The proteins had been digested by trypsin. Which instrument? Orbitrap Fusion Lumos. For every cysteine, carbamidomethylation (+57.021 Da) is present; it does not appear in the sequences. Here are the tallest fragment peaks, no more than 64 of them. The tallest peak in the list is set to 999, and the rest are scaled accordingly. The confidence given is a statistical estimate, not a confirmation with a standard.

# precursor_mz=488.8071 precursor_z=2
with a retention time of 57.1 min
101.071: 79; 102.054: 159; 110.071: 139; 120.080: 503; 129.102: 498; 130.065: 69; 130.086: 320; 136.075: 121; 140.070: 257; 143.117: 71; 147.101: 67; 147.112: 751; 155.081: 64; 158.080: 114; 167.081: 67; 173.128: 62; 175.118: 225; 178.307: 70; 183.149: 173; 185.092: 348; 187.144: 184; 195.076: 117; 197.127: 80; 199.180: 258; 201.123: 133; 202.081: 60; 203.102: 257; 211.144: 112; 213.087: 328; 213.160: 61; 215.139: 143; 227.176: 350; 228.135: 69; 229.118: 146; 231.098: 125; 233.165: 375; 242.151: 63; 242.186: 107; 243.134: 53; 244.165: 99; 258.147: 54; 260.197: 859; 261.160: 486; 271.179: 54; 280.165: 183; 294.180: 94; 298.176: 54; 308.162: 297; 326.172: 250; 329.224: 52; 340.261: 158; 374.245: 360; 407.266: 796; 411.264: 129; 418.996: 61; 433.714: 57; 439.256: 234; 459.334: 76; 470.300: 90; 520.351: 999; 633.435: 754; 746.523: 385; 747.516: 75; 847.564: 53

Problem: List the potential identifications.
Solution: ETLLLFLK
Chance of being right: 0.98

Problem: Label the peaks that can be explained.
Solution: y(4) at 520.351, y(2) at 260.197, y(3) at 407.266, y(5) at 633.435, y(1) at 147.112, imm(F) at 120.080, y(1)-H2O at 129.102, internal LF at 261.160, y(6) at 746.523, internal LF-CO at 233.165, internal LLF at 374.245, internal LL at 227.176, b(2)-H2O at 213.087, y(1)-NH3 at 130.086, internal LL-CO at 199.180, a(2) at 203.102, b(3)-H2O at 326.172, b(4)-H2O at 439.256, internal TL-CO at 187.144, a(1) at 102.054, internal LLL at 340.261, internal TL at 215.139, b(2) at 231.098, y(2)-H2O at 242.186, internal TL-H2O at 197.127, y(7) at 847.564

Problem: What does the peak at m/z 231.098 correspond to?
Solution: What appears at m/z 231.098 is b(2), namely the first 2 residues (ET), charge 1+.

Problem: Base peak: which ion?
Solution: Identity of m/z 520.351: y(4) - the last 4 residues (LFLK), charge 1+.

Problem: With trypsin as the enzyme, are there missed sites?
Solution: No site was missed.

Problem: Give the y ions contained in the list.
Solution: y1, y2, y3, y4, y5, y6 and y7.